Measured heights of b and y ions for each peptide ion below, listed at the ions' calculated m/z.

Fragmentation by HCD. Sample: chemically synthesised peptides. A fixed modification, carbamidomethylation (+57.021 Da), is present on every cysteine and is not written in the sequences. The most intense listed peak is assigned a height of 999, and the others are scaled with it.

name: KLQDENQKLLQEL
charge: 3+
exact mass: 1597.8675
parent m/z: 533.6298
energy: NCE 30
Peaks
m/z 132.102 intensiteit 999 y1
m/z 242.186 intensiteit 90 b2
m/z 261.145 intensiteit 110 y2
m/z 307.661 intensiteit 10 b5²⁺
m/z 364.682 intensiteit 30 b6²⁺
m/z 370.245 intensiteit 170 b3
m/z 389.203 intensiteit 40 y3
m/z 428.712 intensiteit 20 b7²⁺
m/z 485.272 intensiteit 160 b4
m/z 492.759 intensiteit 50 b8²⁺
m/z 502.287 intensiteit 10 y4
m/z 549.301 intensiteit 340 b9²⁺
m/z 605.843 intensiteit 430 b10²⁺
m/z 615.322 intensiteit 20 y10²⁺
m/z 669.872 intensiteit 250 b11²⁺
m/z 728.357 intensiteit 80 b6
m/z 734.394 intensiteit 260 b12²⁺
m/z 743.466 intensiteit 40 y6
m/z 856.416 intensiteit 170 b7
m/z 984.511 intensiteit 60 b8
m/z 1097.595 intensiteit 30 b9
m/z 1210.679 intensiteit 20 b10

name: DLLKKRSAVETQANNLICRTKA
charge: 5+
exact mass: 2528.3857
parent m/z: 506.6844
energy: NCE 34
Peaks
m/z 218.150 intensiteit 219 y2
m/z 229.118 intensiteit 640 b2
m/z 238.153 intensiteit 16 y4²⁺
m/z 318.168 intensiteit 203 y5²⁺
m/z 319.198 intensiteit 62 y3
m/z 374.710 intensiteit 500 y6²⁺
m/z 380.896 intensiteit 94 b10³⁺
m/z 387.545 intensiteit 16 y10³⁺
m/z 414.579 intensiteit 203 b11³⁺
m/z 431.252 intensiteit 343 y7²⁺
m/z 456.785 intensiteit 375 b8²⁺
m/z 475.299 intensiteit 203 y4
m/z 488.274 intensiteit 578 y8²⁺
m/z 545.295 intensiteit 718 y9²⁺
m/z 570.840 intensiteit 999 b10²⁺
m/z 580.814 intensiteit 890 y10²⁺
m/z 621.364 intensiteit 734 b11²⁺
m/z 635.329 intensiteit 765 y5
m/z 644.843 intensiteit 94 y11²⁺
m/z 685.394 intensiteit 343 b12²⁺
m/z 695.367 intensiteit 31 y12²⁺
m/z 720.912 intensiteit 125 b13²⁺
m/z 748.413 intensiteit 484 y6
m/z 777.934 intensiteit 31 b14²⁺
m/z 861.497 intensiteit 140 y7
m/z 912.562 intensiteit 62 b8
m/z 975.540 intensiteit 47 y8
m/z 1011.631 intensiteit 31 b9

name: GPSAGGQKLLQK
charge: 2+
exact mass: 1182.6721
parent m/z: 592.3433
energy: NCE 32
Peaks
m/z 147.113 intensiteit 420 y1
m/z 155.081 intensiteit 569 b2
m/z 242.114 intensiteit 500 b3
m/z 275.171 intensiteit 300 y2
m/z 313.151 intensiteit 170 b4
m/z 342.177 intensiteit 20 b8²⁺
m/z 370.172 intensiteit 50 b5
m/z 388.255 intensiteit 270 y3
m/z 398.719 intensiteit 30 b9²⁺
m/z 407.761 intensiteit 30 y7²⁺
m/z 427.194 intensiteit 20 b6
m/z 436.272 intensiteit 130 y8²⁺
m/z 455.261 intensiteit 30 b10²⁺
m/z 471.790 intensiteit 390 y9²⁺
m/z 501.340 intensiteit 240 y4
m/z 515.306 intensiteit 180 y10²⁺
m/z 519.291 intensiteit 40 b11²⁺
m/z 563.833 intensiteit 390 y11²⁺
m/z 629.434 intensiteit 180 y5
m/z 683.347 intensiteit 110 b8
m/z 757.493 intensiteit 70 y6
m/z 796.431 intensiteit 300 b9
m/z 814.515 intensiteit 290 y7
m/z 871.536 intensiteit 999 y8
m/z 909.515 intensiteit 450 b10
m/z 942.573 intensiteit 450 y9
m/z 1029.605 intensiteit 739 y10
m/z 1037.574 intensiteit 230 b11

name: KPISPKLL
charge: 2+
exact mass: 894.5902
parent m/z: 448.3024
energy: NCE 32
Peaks
m/z 132.102 intensiteit 222 y1
m/z 226.155 intensiteit 999 b2
m/z 245.186 intensiteit 428 y2
m/z 326.213 intensiteit 111 b6²⁺
m/z 339.239 intensiteit 428 b3
m/z 373.281 intensiteit 159 y3
m/z 382.755 intensiteit 254 b7²⁺
m/z 384.255 intensiteit 397 y7²⁺
m/z 426.271 intensiteit 857 b4
m/z 470.334 intensiteit 714 y4
m/z 523.324 intensiteit 317 b5
m/z 557.366 intensiteit 539 y5
m/z 651.419 intensiteit 714 b6
m/z 670.450 intensiteit 127 y6
m/z 764.503 intensiteit 143 b7
m/z 767.503 intensiteit 745 y7

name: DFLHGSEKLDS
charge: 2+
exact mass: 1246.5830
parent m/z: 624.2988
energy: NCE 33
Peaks
m/z 106.050 intensiteit 90 y1
m/z 221.077 intensiteit 370 y2
m/z 263.103 intensiteit 779 b2
m/z 334.161 intensiteit 70 y3
m/z 376.187 intensiteit 90 b3
m/z 436.709 intensiteit 999 y8²⁺
m/z 457.722 intensiteit 90 b8²⁺
m/z 462.256 intensiteit 150 y4
m/z 493.251 intensiteit 260 y9²⁺
m/z 513.246 intensiteit 330 b4
m/z 514.264 intensiteit 330 b9²⁺
m/z 566.785 intensiteit 80 y10²⁺
m/z 570.267 intensiteit 150 b5
m/z 571.777 intensiteit 460 b10²⁺
m/z 591.298 intensiteit 40 y5
m/z 657.299 intensiteit 150 b6
m/z 678.330 intensiteit 90 y6
m/z 735.352 intensiteit 450 y7
m/z 786.342 intensiteit 300 b7
m/z 872.411 intensiteit 400 y8
m/z 914.437 intensiteit 270 b8
m/z 985.495 intensiteit 50 y9
m/z 1027.521 intensiteit 30 b9

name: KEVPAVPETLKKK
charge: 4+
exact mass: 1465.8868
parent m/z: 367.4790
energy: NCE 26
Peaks
m/z 147.113 intensiteit 150 y1
m/z 227.637 intensiteit 20 b4²⁺
m/z 275.208 intensiteit 20 y2
m/z 281.848 intensiteit 100 y7³⁺
m/z 357.213 intensiteit 130 b3
m/z 370.901 intensiteit 20 y10³⁺
m/z 373.742 intensiteit 10 y6²⁺
m/z 403.303 intensiteit 10 y3
m/z 422.269 intensiteit 999 y7²⁺
m/z 454.266 intensiteit 50 b4
m/z 471.803 intensiteit 50 y8²⁺
m/z 516.387 intensiteit 10 y4
m/z 525.303 intensiteit 480 b5
m/z 596.850 intensiteit 30 b11²⁺
m/z 617.434 intensiteit 80 y5
m/z 624.372 intensiteit 10 b6
m/z 746.477 intensiteit 40 y6
m/z 843.530 intensiteit 10 y7

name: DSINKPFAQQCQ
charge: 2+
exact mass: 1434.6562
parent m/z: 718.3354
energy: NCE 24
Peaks
m/z 147.076 intensiteit 450 y1
m/z 203.066 intensiteit 80 b2
m/z 307.107 intensiteit 999 y2
m/z 316.150 intensiteit 120 b3
m/z 430.193 intensiteit 250 b4
m/z 435.166 intensiteit 400 y3
m/z 501.256 intensiteit 50 b9²⁺
m/z 558.288 intensiteit 220 b5
m/z 560.764 intensiteit 100 y9²⁺
m/z 563.224 intensiteit 220 y4
m/z 565.285 intensiteit 130 b10²⁺
m/z 617.306 intensiteit 160 y10²⁺
m/z 634.261 intensiteit 200 y5
m/z 645.301 intensiteit 230 b11²⁺
m/z 655.341 intensiteit 40 b6
m/z 660.822 intensiteit 20 y11²⁺
m/z 781.330 intensiteit 20 y6
m/z 802.409 intensiteit 250 b7
m/z 873.446 intensiteit 290 b8
m/z 878.383 intensiteit 669 y7
m/z 1001.505 intensiteit 350 b9
m/z 1006.477 intensiteit 160 y8
m/z 1120.520 intensiteit 220 y9
m/z 1129.564 intensiteit 330 b10
m/z 1233.604 intensiteit 10 y10
m/z 1289.594 intensiteit 110 b11

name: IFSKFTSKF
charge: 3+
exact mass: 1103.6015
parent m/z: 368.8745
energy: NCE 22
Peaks
m/z 166.086 intensiteit 100 y1
m/z 261.160 intensiteit 30 b2
m/z 294.181 intensiteit 20 y2
m/z 379.216 intensiteit 60 y6²⁺
m/z 381.213 intensiteit 30 y3
m/z 422.732 intensiteit 420 y7²⁺
m/z 482.261 intensiteit 60 y4
m/z 496.266 intensiteit 999 y8²⁺
m/z 629.329 intensiteit 130 y5
m/z 757.424 intensiteit 30 y6
m/z 844.456 intensiteit 30 y7

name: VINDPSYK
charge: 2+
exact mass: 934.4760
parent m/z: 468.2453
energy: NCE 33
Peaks
m/z 147.113 intensiteit 40 y1
m/z 213.160 intensiteit 200 b2
m/z 310.176 intensiteit 160 y2
m/z 327.203 intensiteit 10 b3
m/z 397.208 intensiteit 80 y3
m/z 494.261 intensiteit 999 y4
m/z 609.288 intensiteit 50 y5
m/z 723.331 intensiteit 370 y6
m/z 836.415 intensiteit 110 y7

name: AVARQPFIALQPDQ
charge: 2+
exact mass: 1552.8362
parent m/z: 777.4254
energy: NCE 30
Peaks
m/z 147.076 intensiteit 220 y1
m/z 171.113 intensiteit 10 b2
m/z 242.150 intensiteit 30 b3
m/z 262.103 intensiteit 190 y2
m/z 359.156 intensiteit 999 y3
m/z 385.719 intensiteit 20 b7²⁺
m/z 398.251 intensiteit 30 b4
m/z 442.261 intensiteit 70 b8²⁺
m/z 477.780 intensiteit 100 b9²⁺
m/z 487.215 intensiteit 50 y4
m/z 526.310 intensiteit 50 b5
m/z 534.322 intensiteit 20 b10²⁺
m/z 770.431 intensiteit 50 b7
m/z 883.515 intensiteit 150 b8
m/z 954.552 intensiteit 170 b9
m/z 1067.636 intensiteit 190 b10
m/z 1195.695 intensiteit 739 b11
m/z 1407.774 intensiteit 20 b13